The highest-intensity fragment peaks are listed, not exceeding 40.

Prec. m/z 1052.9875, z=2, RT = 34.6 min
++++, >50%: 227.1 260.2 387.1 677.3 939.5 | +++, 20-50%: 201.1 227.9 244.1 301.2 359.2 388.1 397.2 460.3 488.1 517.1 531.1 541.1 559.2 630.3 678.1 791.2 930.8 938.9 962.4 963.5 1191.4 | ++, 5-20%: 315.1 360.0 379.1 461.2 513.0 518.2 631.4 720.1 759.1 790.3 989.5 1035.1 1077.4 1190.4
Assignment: EVPEC(cam)TAAGNNGDIC(cam)GTVLK (prob. 90%)
PTMs: carbamidomethylation on C5 and carbamidomethylation on C15
Calculated mass: 2103.9565 Da
Precursor error: +1.9 ppm
Backbone bonds with an ion: 9 of 19
From protein: NAD-dependent protein deacetylase (cobB, O07595)
Protein positions: 142-161
Neutral mass: 2103.960 Da
Ion assignments:
201.1	a2
260.2	y2
359.2	y3
460.3	y4
517.1	y5
518.2	y5 isotope
677.3	y6
678.1	y6 isotope
790.3	y7
938.9	y18 2+
962.4	y9
1190.4	y11

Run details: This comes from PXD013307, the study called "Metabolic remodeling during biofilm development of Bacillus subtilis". The material is from Bacillus subtilis subsp. subtilis NCIB 3610 = ATCC 6051 = DSM 10. Proteins were proteolysed with trypsin. Which fragmentation method? HCD. MS2 resolution: low (0.5 m/z tolerance).